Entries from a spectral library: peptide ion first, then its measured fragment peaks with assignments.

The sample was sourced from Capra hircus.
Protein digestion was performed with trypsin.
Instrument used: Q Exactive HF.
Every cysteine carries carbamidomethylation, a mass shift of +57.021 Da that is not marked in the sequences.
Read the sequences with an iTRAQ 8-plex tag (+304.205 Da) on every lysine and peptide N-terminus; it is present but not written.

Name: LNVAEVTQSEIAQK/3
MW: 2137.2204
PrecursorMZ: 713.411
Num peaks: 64
101.071 124 Q immonium
102.055 160 E immonium
139.087 157
141.091 205
141.103 124
143.108 170
145.101 332
147.109 488
149.116 229
159.104 137
163.111 172
165.118 105
201.088 77
201.183 999
203.184 778
205.190 485
219.193 612
221.194 424
223.202 226
230.115 108
243.135 83
305.208 294
316.207 156
351.725 98
418.295 190 b1
434.252 852
451.314 934 y1
477.297 93
505.289 498
532.337 371 b2
562.347 133 y2-NH3
564.397 140
579.373 120 y2
618.372 306
631.403 374 b3
650.411 254 y3
677.489 108
678.484 113
702.443 328 b4
704.449 88
747.416 398
748.418 537
763.499 87 y4
807.529 81
831.485 693 b5
860.496 200
861.502 390
920.616 78
921.615 87
930.554 225 b6
974.586 151
975.592 236
991.640 136
992.646 204
1013.596 88 b7-H2O
1120.697 282
1121.694 637
1207.721 103
1261.788 94
1265.789 84
1277.787 79
1279.788 109
1283.809 115
1285.810 82
Probability: 99%

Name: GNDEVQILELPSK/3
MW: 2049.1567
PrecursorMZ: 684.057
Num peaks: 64
101.071 203 Q immonium
102.055 109 E immonium
110.072 59
129.103 26
136.076 42
139.087 56
141.093 78
145.100 48
147.109 80
149.117 36
157.098 51
159.105 27
163.111 27
172.004 30
172.027 28
197.129 40
199.182 65 IL-CO internal
201.182 148
203.183 140
205.191 72
214.156 43
215.140 43 LE-CO internal
219.192 134
221.194 119
223.201 82
227.176 64 IL internal
227.425 71
228.135 95 VQ internal
242.152 32
243.134 138 LE internal
302.154 30
305.209 72 cleaved tag
318.204 179 y3++
334.723 51
346.678 27
352.161 28
360.674 161
362.231 35 b1
396.211 29
401.204 26
410.210 193
451.315 291 y1
474.239 38
476.275 75 b2
538.348 238 y2
591.300 297 b3
634.394 56
635.264 37
635.399 753 y3
668.440 27
692.350 67 a4
719.342 56
720.343 911 b4
748.486 75 y4
791.418 65 a5
818.405 29
819.411 460 b5
836.438 53
877.528 40 y5
919.477 68 a6
946.472 56
947.470 999 b6
1060.557 195 b7
1173.637 27 b8
Probability: 99%

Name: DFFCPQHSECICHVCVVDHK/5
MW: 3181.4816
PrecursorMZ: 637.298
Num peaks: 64
110.071 999 H immonium
127.087 272
129.102 36
133.043 406 C(cam) immonium
139.086 37
141.090 41
143.104 30
145.100 75
147.109 90
149.117 36
153.108 47
159.104 34
163.111 37
201.182 118
203.183 78
205.190 46
209.140 36
219.192 93
221.194 59
223.201 36
225.098 52 HS internal
226.120 52
232.111 62 VC-CO internal
249.098 29
260.106 63 VC internal
294.690 94 y2++
298.097 48 CH internal
305.208 81
420.235 350 b1
451.315 216 y1
452.267 59
468.272 45
509.298 85
526.325 79
531.289 37 y6++
539.310 79 a2
561.774 34
567.304 300 b2
588.374 132 y2
609.362 111
618.783 64 b7++
619.281 109
647.804 29
660.300 52
660.803 109
669.810 63
686.377 87 a3
703.402 65 y3
714.373 170 b3
726.832 38 b9++
760.856 33
761.349 48
761.838 29
783.393 42
787.282 34
802.469 39 y4
806.840 36 b10++
807.343 45 b10++ iso1
846.410 37 a4
856.417 31
857.417 33
874.403 81 b4
1061.565 37 y6
1099.517 30 b6
Probability: 99%

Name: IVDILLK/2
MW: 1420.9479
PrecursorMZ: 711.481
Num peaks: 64
110.071 205
136.076 73
139.087 124
141.092 156
141.104 118
143.108 93
145.101 260
147.109 272
149.116 150
155.081 78
157.097 69
159.104 85
163.112 110
171.257 107
175.119 230
183.150 292
188.110 69
189.249 67
201.182 410
203.184 383
205.191 175
211.145 112
217.135 210
219.193 244
221.194 239
223.201 99
227.431 461
245.130 150
252.145 72
258.109 67
295.151 79
298.097 77
304.223 126
305.209 366 cleaved tag
326.172 240
328.187 128 VDI internal
390.299 101 a1
415.490 66
418.293 494 b1
424.282 222
451.313 396 y1
452.277 999
517.365 135 b2
564.398 106 y2
601.255 74
606.346 444
632.391 699 b3
669.837 76
677.471 115
691.437 149
719.434 221
745.465 216 b4
790.565 79 y4
842.398 158
843.390 176
858.558 193 b5
957.419 109
959.419 73
971.656 88 b6
1004.665 73 y6
1070.516 70
1117.749 128
1168.573 123
1169.541 69
Probability: 90%

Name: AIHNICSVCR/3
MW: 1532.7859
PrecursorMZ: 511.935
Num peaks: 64
101.071 48
104.053 27
110.071 999 H immonium
112.087 69 R-NH3 immonium
129.103 26
133.043 45 C(cam) immonium
136.076 77
139.086 51
141.092 92
145.100 62
147.109 104
149.116 47
153.108 149
157.097 35
158.093 59 y1-NH3
159.104 74
160.088 32
163.097 34
163.111 52
165.118 30
166.062 21
175.119 226 y1
181.619 27
201.183 129
203.183 106
205.191 60
219.193 83
221.194 45
223.201 56
224.113 20 HN-CO internal
227.411 23
237.123 62
252.109 41 HN internal
274.688 27
304.163 69
304.227 33
305.209 63
313.698 107 b3++
318.124 39 y2-NH3
323.219 116
335.148 22 y2
362.232 48
370.721 76 b4++
375.247 21
376.245 371 b1
418.289 22
420.237 21
451.313 89
461.334 47 a2
489.329 220 b2
521.250 51 y4
529.252 36
548.364 28
577.321 30
615.345 29
645.418 20
648.320 23
649.338 20
665.299 26
681.280 127 y5
794.364 41 y6
848.365 32
908.410 57 y7
919.385 22
Probability: 99%

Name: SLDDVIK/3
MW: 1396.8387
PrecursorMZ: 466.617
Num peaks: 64
129.102 50
130.086 51
139.087 24
141.093 43
141.103 45
143.104 38
145.101 76
147.109 120
149.117 27
153.108 90
159.104 22
163.111 26
165.118 26
171.053 13
173.129 44
185.166 26
187.107 63
190.152 13
201.124 35 LD-CO internal
201.183 237
202.184 18
203.184 195
205.191 61
213.115 37
215.122 52
219.193 203
221.195 144
223.201 38
227.427 23
229.118 28 LD internal
230.164 17
231.062 51
231.124 20
233.132 25
257.140 15
259.148 20
282.702 20 y2++
284.126 15
305.209 85 cleaved tag
344.147 24
346.216 15
362.231 13
364.244 13 a1
374.230 209
388.281 14
392.241 252 b1
440.278 21
450.312 31
451.315 734 y1
461.299 14
477.331 45 a2
487.314 34 b2-H2O
505.325 90 b2
564.399 300 y2
602.341 24 b3-H2O
620.352 245 b3
648.354 22
663.399 26
717.372 61 b4-H2O
734.381 43
735.379 999 b4
806.459 43
816.427 18 b5-H2O
834.449 82 b5
Probability: 95%